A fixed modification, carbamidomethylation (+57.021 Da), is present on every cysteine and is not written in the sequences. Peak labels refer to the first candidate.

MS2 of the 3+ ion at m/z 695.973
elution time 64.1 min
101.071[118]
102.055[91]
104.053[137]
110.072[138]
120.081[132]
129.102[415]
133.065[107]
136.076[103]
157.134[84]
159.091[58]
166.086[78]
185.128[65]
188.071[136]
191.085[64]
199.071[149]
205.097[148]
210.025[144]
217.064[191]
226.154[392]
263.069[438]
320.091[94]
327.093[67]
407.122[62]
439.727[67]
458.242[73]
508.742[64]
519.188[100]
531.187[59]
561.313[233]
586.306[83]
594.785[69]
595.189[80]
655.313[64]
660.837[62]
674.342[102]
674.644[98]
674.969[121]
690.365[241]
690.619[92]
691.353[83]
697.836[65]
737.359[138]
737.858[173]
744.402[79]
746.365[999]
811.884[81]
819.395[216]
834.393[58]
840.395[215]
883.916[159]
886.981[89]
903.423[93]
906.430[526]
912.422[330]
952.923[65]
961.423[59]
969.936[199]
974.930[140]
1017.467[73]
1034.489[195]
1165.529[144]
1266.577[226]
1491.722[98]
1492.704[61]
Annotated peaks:
y1 +W	205.10
y4 +TRV	561.31
y6 +EE	819.40
y7 +S	906.43
y8 +Q	1034.49
y9 +M	1165.53
y10 +T	1266.58
y11^2+ +K	697.84
y12 +P	1491.72
y12^2+	746.37
y13^2+ +M	811.88
y14^2+ +G	840.40
y15^2+ +S	883.92
y16^2+ +G	912.42
y17^2+ +D	969.94
b2 +M(+15.99)D	263.07
b3 +G	320.09
b4 +S	407.12
b6 +GM	595.19
y8-NH3	1017.47
y8-H2O^2+	508.74
y12-H2O^2+	737.36
y12-NH3^2+	737.86
y16-H2O^2+	903.42
y17-NH3^2+	961.42
b2-CH4SO	199.07
b6-CH4SO	531.19
p-CH4SO^3+	674.64
int. PK	226.15
int. MPKT	458.24
Imm-Q	101.07
Imm-E	102.06
Imm-M	104.05
Imm-W	159.09
Best match: M(+15.99)DGSGMPKTMQSEETRVW
ID confidence: 0.99
PTMs: oxidation on M1 | Monoisotopic mass: 2084.8965 Da | Share of listed intensity explained: 66% | Backbone bonds with an ion: 14 of 17 | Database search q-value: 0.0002 | Protein match: Calcium/calmodulin-dependent protein kinase type II subunit delta (CAMK2D, Q13557) | Neutral mass: 2084.897 Da | Residues the ladder does not order: T15-V17

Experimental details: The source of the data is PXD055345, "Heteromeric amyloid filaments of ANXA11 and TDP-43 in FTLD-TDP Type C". Material from Homo sapiens was analysed. Conditions of this sample: material: prefrontal cortex, sarkosyl-insoluble filament extract; clinical group: FTLD-TDP type C; extract: sarkosyl-insoluble, chymotrypsin digest; fraction: 2. The digest was prepared with chymotrypsin. Setup: Q Exactive Plus, HCD.